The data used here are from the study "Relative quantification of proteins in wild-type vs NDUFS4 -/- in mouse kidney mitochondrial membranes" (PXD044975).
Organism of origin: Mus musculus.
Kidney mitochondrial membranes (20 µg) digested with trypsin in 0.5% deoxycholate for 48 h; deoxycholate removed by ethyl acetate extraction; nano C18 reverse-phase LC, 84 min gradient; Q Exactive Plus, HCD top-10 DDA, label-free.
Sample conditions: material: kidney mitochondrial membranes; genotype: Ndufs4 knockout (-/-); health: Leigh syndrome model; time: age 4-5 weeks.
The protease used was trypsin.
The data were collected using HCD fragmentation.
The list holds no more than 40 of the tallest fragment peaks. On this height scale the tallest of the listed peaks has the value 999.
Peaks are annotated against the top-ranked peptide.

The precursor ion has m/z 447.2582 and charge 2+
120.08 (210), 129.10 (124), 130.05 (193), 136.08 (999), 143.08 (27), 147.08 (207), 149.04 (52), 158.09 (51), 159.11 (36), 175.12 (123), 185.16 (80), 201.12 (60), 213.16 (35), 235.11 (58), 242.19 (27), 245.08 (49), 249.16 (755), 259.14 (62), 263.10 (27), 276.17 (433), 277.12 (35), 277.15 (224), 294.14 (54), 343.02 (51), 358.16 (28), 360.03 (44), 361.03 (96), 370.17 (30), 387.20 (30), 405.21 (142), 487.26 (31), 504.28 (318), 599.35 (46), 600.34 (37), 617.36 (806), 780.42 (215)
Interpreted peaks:
| m/z | ion |
|---|---|
| 175.12 | y1 +R |
| 276.17 | y2 +T |
| 405.21 | y3 +E |
| 504.28 | y4 +V |
| 617.36 | y5 +L |
| 780.42 | y6 +Y |
| 277.15 | b2 +LY |
| 158.09 | y1-17 |
| 387.20 | y3-18 |
| 599.35 | y5-18 |
| 259.14 | b2-18 |
| 600.34 | b5-18 |
| 249.16 | a2 |
| 185.16 | LV-28 internal |
| 213.16 | LV internal |
| 136.08 | imm. Y |
Assignment: LYLVETR
Est. probability: 0.99
Other candidates: nothing close
Chemical formula: C41H68N10O12
Calculated mass: 892.5018 Da
Protein match: Low-density lipoprotein receptor-related protein 2 (Lrp2, A2ARV4)
Protein positions: 480-486
Organism: Mus musculus
Measured neutral mass: 892.502 Da
Residues the ladder does not order: none